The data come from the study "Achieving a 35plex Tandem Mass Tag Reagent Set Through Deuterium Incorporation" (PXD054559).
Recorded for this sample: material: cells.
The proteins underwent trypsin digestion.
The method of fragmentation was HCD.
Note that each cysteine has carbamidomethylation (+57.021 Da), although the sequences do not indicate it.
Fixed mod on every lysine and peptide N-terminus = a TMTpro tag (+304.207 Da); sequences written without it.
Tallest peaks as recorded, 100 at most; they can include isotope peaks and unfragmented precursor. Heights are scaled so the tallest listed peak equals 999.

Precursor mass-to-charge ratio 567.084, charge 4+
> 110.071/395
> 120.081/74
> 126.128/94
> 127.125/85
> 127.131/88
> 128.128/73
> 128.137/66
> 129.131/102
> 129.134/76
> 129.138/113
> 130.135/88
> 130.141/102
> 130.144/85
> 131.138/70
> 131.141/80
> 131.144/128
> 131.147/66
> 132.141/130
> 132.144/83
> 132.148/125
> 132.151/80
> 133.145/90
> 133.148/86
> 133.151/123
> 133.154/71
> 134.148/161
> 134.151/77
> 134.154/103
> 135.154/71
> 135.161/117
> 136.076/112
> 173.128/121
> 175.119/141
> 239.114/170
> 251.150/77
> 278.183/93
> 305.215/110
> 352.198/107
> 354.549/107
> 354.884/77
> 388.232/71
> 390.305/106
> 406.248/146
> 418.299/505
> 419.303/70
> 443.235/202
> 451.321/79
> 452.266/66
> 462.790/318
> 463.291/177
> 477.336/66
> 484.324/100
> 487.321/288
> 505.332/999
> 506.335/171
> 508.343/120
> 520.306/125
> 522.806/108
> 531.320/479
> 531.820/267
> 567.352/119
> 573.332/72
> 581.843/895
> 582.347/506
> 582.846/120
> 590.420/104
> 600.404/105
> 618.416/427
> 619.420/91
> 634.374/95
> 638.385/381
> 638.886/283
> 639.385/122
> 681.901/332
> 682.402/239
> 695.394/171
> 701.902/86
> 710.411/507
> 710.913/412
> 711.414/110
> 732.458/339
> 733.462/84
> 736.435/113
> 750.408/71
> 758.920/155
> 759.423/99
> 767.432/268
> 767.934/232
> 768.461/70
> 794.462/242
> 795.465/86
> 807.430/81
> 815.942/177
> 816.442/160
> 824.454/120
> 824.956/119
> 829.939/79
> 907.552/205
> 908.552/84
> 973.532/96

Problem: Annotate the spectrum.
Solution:
175.119: y1
443.235: y4
406.248: y7^2
462.790: y8^2
531.320: y9^2
354.549: y9^3
581.843: y10^2
388.232: y10^3
638.385: y11^2
681.901: y12^2
710.411: y13^2
767.432: y14^2
824.454: y15^2
418.299: b1
505.332: b2
618.416: b3
732.458: b4
695.394: y6-NH3
794.462: y7-NH3
907.552: y8-NH3
522.806: y9-NH3^2
573.332: y10-NH3^2
701.902: y13-NH3^2
758.920: y14-NH3^2
815.942: y15-NH3^2
487.321: b2-H2O
600.404: b3-H2O
973.532: b7-NH3
390.305: a1
477.336: a2
590.420: a3
239.114: internal TH
251.150: internal HL
352.198: internal ITH
110.071: imm. H
305.215: cleaved tag
126.128: reporter ion
127.125: reporter ion
127.131: reporter ion
128.128: reporter ion
128.137: reporter ion
129.131: reporter ion
129.134: reporter ion
129.138: reporter ion
130.135: reporter ion
130.141: reporter ion
130.144: reporter ion
131.138: reporter ion
131.141: reporter ion
131.144: reporter ion
131.147: reporter ion
132.141: reporter ion
132.144: reporter ion
132.148: reporter ion
132.151: reporter ion
133.145: reporter ion
133.148: reporter ion
133.151: reporter ion
133.154: reporter ion
134.148: reporter ion
134.151: reporter ion
134.154: reporter ion
135.154: reporter ion
135.161: reporter ion
354.884: y9^3+i
419.303: b1+i
463.291: y8^2+i
506.335: b2+i
531.820: y9^2+i
582.347: y10^2+i
582.846: y10^2+2i
619.420: b3+i
638.886: y11^2+i
639.385: y11^2+2i
682.402: y12^2+i
710.913: y13^2+i
711.414: y13^2+2i
733.462: b4+i
759.423: y14-NH3^2+i
767.934: y14^2+i
795.465: y7-NH3+i
816.442: y15-NH3^2+i
824.956: y15^2+i
908.552: y8-NH3+i

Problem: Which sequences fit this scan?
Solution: LSLNNGSITHLVIRPNGR [99%]

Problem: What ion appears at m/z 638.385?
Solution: m/z 638.385: y11^2, the last 11 residues (ITHLVIRPNGR), charge 2+.

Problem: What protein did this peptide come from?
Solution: Serine/threonine-protein phosphatase PGAM5, mitochondrial (PGAM5, Q96HS1), residues 252 to 269.

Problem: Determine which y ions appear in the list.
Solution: y1, y4, y7, y8, y9, y10, y11, y12, y13, y14 and y15.

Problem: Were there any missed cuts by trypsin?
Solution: No missed cleavages.